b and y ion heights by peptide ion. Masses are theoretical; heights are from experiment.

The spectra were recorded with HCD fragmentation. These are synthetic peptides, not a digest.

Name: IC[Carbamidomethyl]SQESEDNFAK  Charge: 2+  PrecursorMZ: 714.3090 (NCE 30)
147.1128	195 [y1],
218.1499	236 [y2],
274.1220	567 [b2],
365.2183	91 [y3],
479.2613	188 [y4],
594.2882	112 [y5],
657.7670	208 [y11++],
723.3308	76 [y6],
810.3629	395 [y7],
939.4054	319 [y8],
1067.4640	198 [y9],
1154.4960	1000 [y10],
1314.5266	150 [y11]

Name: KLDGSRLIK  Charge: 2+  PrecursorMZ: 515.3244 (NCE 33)
147.1128	1000 [y1],
242.1863	45 [b2],
260.1969	239 [y2],
329.1876	76 [b6++],
657.3679	114 [b6],
770.4519	270 [b7],
788.4625	30 [y7],
883.5359	190 [b8],
901.5466	41 [y8]

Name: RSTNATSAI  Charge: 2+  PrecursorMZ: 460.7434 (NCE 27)
132.1019	557 [y1],
203.1390	354 [y2],
230.1192	23 [b4++],
265.6377	109 [b5++],
290.1711	62 [y3],
316.1616	58 [b6++],
345.1881	12 [b3],
359.6776	20 [b7++],
391.2187	11 [y4],
395.1961	19 [b8++],
459.2310	171 [b4],
530.2681	280 [b5],
631.3158	324 [b6],
718.3478	709 [b7],
789.3849	1000 [b8]

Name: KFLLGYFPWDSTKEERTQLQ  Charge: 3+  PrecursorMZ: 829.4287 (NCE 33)
147.0764	652 [y1],
260.1605	261 [y2],
276.1707	394 [b2],
388.2191	22 [y3],
389.2547	451 [b3],
483.7760	19 [b8++],
489.2667	34 [y4],
502.3388	309 [b4],
516.2776	92 [y8++],
559.3602	80 [b5],
566.8015	41 [y9++],
610.3175	143 [y10++],
645.3679	185 [y5],
667.8309	71 [y11++],
722.4236	201 [b6],
760.8706	88 [y12++],
774.4105	296 [y6],
809.3970	1000 [y13++],
869.4920	294 [b7],
882.9312	282 [y14++],
903.4531	438 [y7],
964.4629	48 [y15++],
992.9736	245 [y16++],
1031.5480	208 [y8],
1049.5156	169 [y17++],
1050.0334	344 [b17++],
1106.0576	86 [y18++],
1114.0627	25 [b18++],
1132.5957	101 [y9],
1152.6240	18 [b9],
1170.6047	26 [b19++],
1179.5919	46 [y19++],
1219.6277	209 [y10],
1267.6510	24 [b10],
1334.6547	111 [y11]

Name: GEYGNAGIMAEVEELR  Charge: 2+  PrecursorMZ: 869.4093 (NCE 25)
175.1190	97 [y1],
187.0713	60 [b2],
288.2030	89 [y2],
350.1347	41 [b3],
407.1561	55 [b4],
417.2456	65 [y3],
521.1990	45 [b5],
546.2882	153 [y4],
592.2361	138 [b6],
645.3566	116 [y5],
649.2576	37 [b7],
762.3417	89 [b8],
774.3992	143 [y6],
776.3772	215 [y14++],
845.4363	378 [y7],
893.3822	49 [b9],
964.4193	31 [b10],
976.4768	1000 [y8],
1089.5609	207 [y9],
1146.5823	979 [y10],
1217.6195	372 [y11],
1331.6624	126 [y12],
1388.6838	146 [y13]

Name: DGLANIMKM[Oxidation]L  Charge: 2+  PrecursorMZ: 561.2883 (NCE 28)
132.1019	1000 [y1],
173.0557	76 [b2],
279.1373	344 [y2],
286.1397	917 [b3],
357.1768	297 [b4],
407.2323	448 [y3],
471.2198	159 [b5],
495.7410	69 [b9++],
538.2728	541 [y4],
584.3038	273 [b6],
651.3568	363 [y5],
715.3444	116 [b7],
765.3997	638 [y6],
836.4368	689 [y7],
843.4393	163 [b8],
990.4747	255 [b9]

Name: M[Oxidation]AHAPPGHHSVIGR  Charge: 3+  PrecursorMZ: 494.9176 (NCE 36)
175.1190	158 [y1],
219.0798	34 [b2],
232.1404	55 [y2],
334.6956	409 [y6++],
345.2245	112 [y3],
356.1387	259 [b3],
403.2250	127 [y7++],
427.1758	209 [b4],
431.7357	46 [y8++],
444.2929	228 [y4],
480.2621	353 [y9++],
528.7885	1000 [y10++],
531.3250	829 [y5],
668.3839	445 [y6],
678.3028	53 [b7],
805.4427	53 [y7],
815.3617	55 [b8],
862.4642	157 [y8],
959.5170	335 [y9],
1056.5697	53 [y10]

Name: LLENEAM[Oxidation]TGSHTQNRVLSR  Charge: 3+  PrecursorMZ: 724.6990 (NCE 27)
175.1190	31 [y1],
227.1754	321 [b2],
356.2180	85 [b3],
436.7567	11 [y7++],
470.2609	34 [b4],
487.2805	24 [y8++],
555.8100	45 [y9++],
599.3035	79 [b5],
627.8367	181 [y11++],
670.3406	29 [b6],
678.3605	227 [y12++],
751.8782	230 [y13++],
787.3968	526 [y14++],
851.9181	203 [y15++],
908.9396	529 [y16++],
973.4609	1000 [y17++],
1030.0029	99 [y18++]

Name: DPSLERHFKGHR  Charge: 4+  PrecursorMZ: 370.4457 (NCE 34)
156.5926	73 [y2++],
175.1190	592 [y1],
213.0870	56 [b2],
249.1508	73 [y4++],
261.1454	19 [y6+++],
300.1190	20 [b3],
312.1779	144 [y2],
313.1791	117 [y7+++],
322.6850	159 [y5++],
356.1933	136 [y8+++],
369.1993	767 [y3],
391.2144	114 [y6++],
393.8880	234 [y9+++],
422.8987	1000 [y10+++],
455.2496	149 [y11+++],
469.2650	138 [y7++],
497.2943	295 [y4],
533.7863	394 [y8++],
555.7881	34 [b9++],
590.3283	182 [y9++],
633.8444	386 [y10++],
644.3627	89 [y5],
781.4216	38 [y6]

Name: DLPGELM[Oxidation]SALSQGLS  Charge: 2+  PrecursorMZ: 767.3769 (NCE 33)
106.0499	363 [y1],
219.1339	730 [y2],
229.1183	891 [b2],
276.1554	231 [y3],
326.1711	194 [b3],
383.1925	182 [b4],
404.2140	343 [y4],
491.2460	281 [y5],
512.2351	296 [b5],
625.3192	309 [b6],
772.3546	211 [b7],
930.4237	1000 [b9],
1043.5078	681 [b10],
1130.5398	229 [b11],
1315.6199	727 [b13]

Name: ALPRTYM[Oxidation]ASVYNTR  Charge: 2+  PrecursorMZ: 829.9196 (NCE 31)
175.1190	1000 [y1],
185.1284	241 [b2],
276.1666	303 [y2],
390.2096	126 [y3],
438.2823	443 [b4],
504.2526	130 [b9++],
539.3300	140 [b5],
553.2729	287 [y4],
652.3413	134 [y5],
702.3933	190 [b6],
737.8590	700 [y12++],
739.3734	305 [y6],
794.4011	191 [y13++],
810.4105	492 [y7],
1106.5663	378 [b10],
1120.5092	265 [y9],
1221.5569	335 [y10],
1269.6296	204 [b11],
1484.7202	183 [b13]

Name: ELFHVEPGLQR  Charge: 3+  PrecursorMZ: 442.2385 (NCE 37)
175.1190	383 [y1],
208.6344	16 [y3++],
243.1339	16 [b2],
285.6715	198 [y5++],
303.1775	404 [y2],
313.6685	5 [b5++],
416.2616	304 [y3],
468.2565	53 [y8++],
473.2831	951 [y4],
527.2612	56 [b4],
570.3358	1000 [y5],
598.3328	20 [y10++],
626.3297	29 [b5],
699.3784	116 [y6],
755.3723	9 [b6],
798.4468	149 [y7],
935.5057	8 [y8]